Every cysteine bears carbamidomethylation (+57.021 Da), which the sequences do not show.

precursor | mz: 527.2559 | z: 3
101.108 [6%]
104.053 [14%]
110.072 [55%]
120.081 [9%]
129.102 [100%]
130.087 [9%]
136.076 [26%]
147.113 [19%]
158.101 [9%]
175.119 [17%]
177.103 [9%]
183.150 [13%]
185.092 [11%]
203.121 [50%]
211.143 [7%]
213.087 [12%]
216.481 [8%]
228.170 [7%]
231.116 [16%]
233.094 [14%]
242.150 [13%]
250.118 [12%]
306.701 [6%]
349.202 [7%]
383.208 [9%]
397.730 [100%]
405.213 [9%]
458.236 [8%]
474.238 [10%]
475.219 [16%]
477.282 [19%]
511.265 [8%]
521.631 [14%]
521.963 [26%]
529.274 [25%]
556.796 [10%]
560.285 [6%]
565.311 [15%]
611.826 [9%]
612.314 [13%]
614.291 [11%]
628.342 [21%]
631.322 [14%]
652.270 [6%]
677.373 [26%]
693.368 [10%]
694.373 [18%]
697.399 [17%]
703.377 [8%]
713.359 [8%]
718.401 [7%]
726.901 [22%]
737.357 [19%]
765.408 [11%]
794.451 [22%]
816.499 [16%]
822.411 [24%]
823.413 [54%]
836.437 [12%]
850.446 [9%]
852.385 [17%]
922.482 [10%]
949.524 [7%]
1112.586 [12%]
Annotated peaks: {"175.119": "y_1", "565.311": "y_5", "737.357": "y_7", "852.385": "y_8", "475.219": "y_9^2+", "560.285": "b_5", "631.322": "b_6", "614.291": "b_6-NH3", "101.108": "K immonium", "104.053": "M immonium", "136.076": "Y immonium"}
Best candidate: NKVSMAPDGN[Deamidated]GGLYR
Posterior probability: 85%
PTMs: deamidation on N10; Molecular formula: C66H106N20O23S; Calculated monoisotopic mass: 1578.7460 Da; Error: -0.1 ppm; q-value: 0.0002; Source protein: UDP-N-acetylhexosamine pyrophosphorylase (Uap1, Q91YN5); Location: 214-228; Protein's organism: Mus musculus; Observed mass: 1578.746 Da; Order taken from the database: N1-M5, G9-N10, G11-Y14

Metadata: This sample is of Mus musculus origin. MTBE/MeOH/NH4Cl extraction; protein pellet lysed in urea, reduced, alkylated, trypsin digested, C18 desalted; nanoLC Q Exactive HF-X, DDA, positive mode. The peptides result from digestion with trypsin. For these measurements the instrument was Q Exactive HF-X and fragmentation was done by HCD.